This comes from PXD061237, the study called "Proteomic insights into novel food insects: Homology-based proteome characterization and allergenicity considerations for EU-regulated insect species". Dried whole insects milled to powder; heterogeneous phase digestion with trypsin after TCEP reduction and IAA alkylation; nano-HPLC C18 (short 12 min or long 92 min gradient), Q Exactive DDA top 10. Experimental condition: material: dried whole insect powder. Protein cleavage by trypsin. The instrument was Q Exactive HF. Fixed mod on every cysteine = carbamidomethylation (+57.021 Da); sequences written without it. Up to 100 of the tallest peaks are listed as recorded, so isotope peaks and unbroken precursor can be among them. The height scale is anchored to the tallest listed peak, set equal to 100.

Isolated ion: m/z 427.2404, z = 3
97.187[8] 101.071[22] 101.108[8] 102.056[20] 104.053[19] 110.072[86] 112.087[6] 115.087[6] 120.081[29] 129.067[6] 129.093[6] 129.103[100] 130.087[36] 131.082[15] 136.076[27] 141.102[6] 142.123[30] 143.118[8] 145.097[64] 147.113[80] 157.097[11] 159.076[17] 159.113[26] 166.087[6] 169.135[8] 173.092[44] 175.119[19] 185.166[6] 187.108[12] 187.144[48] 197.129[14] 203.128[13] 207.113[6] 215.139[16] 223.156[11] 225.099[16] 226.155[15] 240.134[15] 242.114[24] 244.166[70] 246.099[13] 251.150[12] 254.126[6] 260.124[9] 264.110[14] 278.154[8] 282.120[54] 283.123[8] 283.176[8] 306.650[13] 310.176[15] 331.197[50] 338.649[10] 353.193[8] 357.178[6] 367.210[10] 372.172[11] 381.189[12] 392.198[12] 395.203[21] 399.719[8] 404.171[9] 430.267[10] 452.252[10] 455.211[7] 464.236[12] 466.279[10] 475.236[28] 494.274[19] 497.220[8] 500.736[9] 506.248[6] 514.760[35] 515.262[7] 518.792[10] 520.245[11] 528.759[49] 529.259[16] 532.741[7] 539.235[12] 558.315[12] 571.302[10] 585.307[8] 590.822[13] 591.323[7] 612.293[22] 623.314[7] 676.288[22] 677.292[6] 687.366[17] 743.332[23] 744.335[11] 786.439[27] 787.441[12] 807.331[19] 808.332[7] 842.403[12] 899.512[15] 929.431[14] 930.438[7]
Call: VGSHIVEQVSPK
Conf.: high
Runners-up: none
Mods: none
Mass error: +4.8 ppm
Explained intensity: 42%
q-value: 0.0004
Protein: Vitellogenin A (VgA, A0A1L5LBJ0)
Protein positions: 1068-1079
Precursor neutral mass: 1278.699 Da
Peptide ends: one end was not made by the enzyme
Residues the ladder does not order: E7-Q8
Marked peaks:
147.11,y1
244.17,y2
331.20,y3
430.27,y4
687.37,y6
786.44,y7
899.51,y8
518.79,y9++
590.82,y11++
157.10,b2
381.19,b4
494.27,b5
130.09,y1-NH3
226.16,y2-H2O
129.10,a2
353.19,a4
466.28,a5
264.11,internal GSH-H2O
282.12,internal GSH
357.18,internal VEQ
395.20,internal GSHI
101.07,imm. Q
101.11,imm. K
102.06,imm. E
110.07,imm. H
283.12,internal GSH M+1
591.32,y11++ M+1
787.44,y7 M+1